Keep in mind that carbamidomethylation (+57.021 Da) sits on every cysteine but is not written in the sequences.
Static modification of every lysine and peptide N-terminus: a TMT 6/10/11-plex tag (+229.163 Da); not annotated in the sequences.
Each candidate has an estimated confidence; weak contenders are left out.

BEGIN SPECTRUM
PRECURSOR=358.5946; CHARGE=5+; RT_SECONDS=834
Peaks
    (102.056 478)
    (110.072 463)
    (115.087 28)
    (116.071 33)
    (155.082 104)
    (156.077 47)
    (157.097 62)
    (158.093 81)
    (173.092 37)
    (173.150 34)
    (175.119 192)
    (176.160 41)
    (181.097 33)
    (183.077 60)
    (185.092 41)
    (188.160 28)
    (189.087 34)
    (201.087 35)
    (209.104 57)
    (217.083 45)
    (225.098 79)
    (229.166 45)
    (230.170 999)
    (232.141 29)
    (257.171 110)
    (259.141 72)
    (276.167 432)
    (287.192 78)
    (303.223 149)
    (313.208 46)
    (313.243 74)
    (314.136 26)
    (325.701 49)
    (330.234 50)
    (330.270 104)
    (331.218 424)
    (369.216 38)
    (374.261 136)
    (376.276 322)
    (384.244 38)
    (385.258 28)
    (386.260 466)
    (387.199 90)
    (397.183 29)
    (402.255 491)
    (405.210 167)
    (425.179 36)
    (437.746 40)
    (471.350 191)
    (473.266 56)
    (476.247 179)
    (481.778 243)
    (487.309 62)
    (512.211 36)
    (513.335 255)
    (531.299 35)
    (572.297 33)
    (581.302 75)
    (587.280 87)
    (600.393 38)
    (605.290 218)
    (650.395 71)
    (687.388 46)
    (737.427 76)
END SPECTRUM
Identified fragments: 230.170 = cleaved tag, 402.255 = b2, 102.056 = E immonium, 110.072 = H immonium, 331.218 = b1, 376.276 = y1, 513.335 = y2, 303.223 = a1, 374.261 = a2, 257.171 = y2^2, 737.427 = y4, 581.302 = y8^2, 650.395 = y3, 473.266 = y6^2, 325.701 = y3^2, 437.746 = y5^2, 384.244 = b2-H2O, 369.216 = y4^2, 425.179 = internal SEAH, 531.299 = b3, 572.297 = y8-H2O^2, 314.136 = internal EPS
Call: TAEPSEAHSHHK (prob. 0.99)
Elemental formula: C71[13C]8H123N21[15N]2O24; Theoretical neutral mass: 1787.9320 Da; Error: +2.6 ppm; Observed mass: 1787.937 Da; Order not fixed by the main ion series: S5-E6

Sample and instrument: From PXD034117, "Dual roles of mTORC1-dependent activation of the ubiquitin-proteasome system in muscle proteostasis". The sample originates from Mus musculus. Cleaved with trypsin. Instrument of acquisition: Q Exactive HF.